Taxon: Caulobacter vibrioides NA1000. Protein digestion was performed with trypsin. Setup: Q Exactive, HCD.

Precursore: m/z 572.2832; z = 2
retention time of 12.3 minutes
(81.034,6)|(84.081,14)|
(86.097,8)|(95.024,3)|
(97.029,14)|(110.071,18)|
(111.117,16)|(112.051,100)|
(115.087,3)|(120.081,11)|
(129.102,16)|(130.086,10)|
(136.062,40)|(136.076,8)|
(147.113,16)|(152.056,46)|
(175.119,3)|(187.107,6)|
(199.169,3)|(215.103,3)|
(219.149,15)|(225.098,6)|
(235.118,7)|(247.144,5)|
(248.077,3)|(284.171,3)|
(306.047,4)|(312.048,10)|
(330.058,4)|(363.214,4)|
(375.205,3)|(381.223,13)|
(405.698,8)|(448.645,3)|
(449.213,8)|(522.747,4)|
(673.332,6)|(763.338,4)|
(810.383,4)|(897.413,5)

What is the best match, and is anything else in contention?
VFSHYEPHK 99%

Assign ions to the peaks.
147.113 -> y1 +K, 284.171 -> y2 +H, 381.223 -> y3 +P, 673.332 -> y5 +YE, 810.383 -> y6 +H, 405.698 -> y6²⁺, 897.413 -> y7 +S, 449.213 -> y7²⁺, 522.747 -> y8²⁺ +F, 247.144 -> b2 +VF, 763.338 -> b6, 129.102 -> y1-H2O, 130.086 -> y1-NH3, 363.214 -> y3-H2O, 219.149 -> a2, 84.081 -> immonium K-NH3, 110.071 -> immonium H, 120.081 -> immonium F, 136.076 -> immonium Y